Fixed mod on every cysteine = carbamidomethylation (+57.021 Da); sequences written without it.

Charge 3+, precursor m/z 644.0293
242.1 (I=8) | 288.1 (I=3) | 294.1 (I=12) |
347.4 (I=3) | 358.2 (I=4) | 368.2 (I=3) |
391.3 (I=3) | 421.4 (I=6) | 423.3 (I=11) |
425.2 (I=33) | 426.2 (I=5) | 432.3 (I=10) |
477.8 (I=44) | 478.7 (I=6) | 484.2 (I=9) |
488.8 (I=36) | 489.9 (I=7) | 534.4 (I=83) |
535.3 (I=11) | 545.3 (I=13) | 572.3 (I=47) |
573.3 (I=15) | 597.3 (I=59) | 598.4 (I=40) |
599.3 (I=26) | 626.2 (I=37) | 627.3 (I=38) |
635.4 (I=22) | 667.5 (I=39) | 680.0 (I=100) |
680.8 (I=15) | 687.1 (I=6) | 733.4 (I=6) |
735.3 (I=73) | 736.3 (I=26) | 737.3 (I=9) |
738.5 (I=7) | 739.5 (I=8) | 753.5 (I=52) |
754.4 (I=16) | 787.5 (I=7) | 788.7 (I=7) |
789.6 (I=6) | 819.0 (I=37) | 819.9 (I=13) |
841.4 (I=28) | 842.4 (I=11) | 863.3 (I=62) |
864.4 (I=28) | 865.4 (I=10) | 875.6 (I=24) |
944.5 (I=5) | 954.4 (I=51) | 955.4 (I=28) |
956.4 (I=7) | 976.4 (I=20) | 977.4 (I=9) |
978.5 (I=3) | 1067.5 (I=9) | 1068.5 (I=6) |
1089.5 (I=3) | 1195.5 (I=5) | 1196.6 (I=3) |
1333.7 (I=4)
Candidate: QYIISEELISEGK[Label:2H(4)]WVK[Label:2H(4)]
Conf.: moderate
Other possibilities: none
Annotated peaks: y7^2+ = 421.4, b7^2+ = 432.3, y8^2+ = 477.8, b8^2+ = 488.8, y9^2+ = 534.4, b9^2+ = 545.3, y6 = 754.4, y7 or b14^2+ = 841.4, b7 = 863.3, b7 iso1 = 864.4, y8 = 954.4, y8 iso1 = 955.4, b8 = 976.4, b8 iso1 = 977.4, y9 = 1067.5, y9 iso1 = 1068.5, b9 = 1089.5

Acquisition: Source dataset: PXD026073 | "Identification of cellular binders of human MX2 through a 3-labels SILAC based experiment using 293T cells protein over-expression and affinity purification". Organism: Homo sapiens. Sample conditions: strain: 293T; material: cell lysate; extract: streptavidin affinity purification. Protease for the digest: trypsin. The experiment used LTQ Orbitrap Velos as its mass spectrometer. Low-resolution MS/MS; allow 0.5 m/z on fragment masses.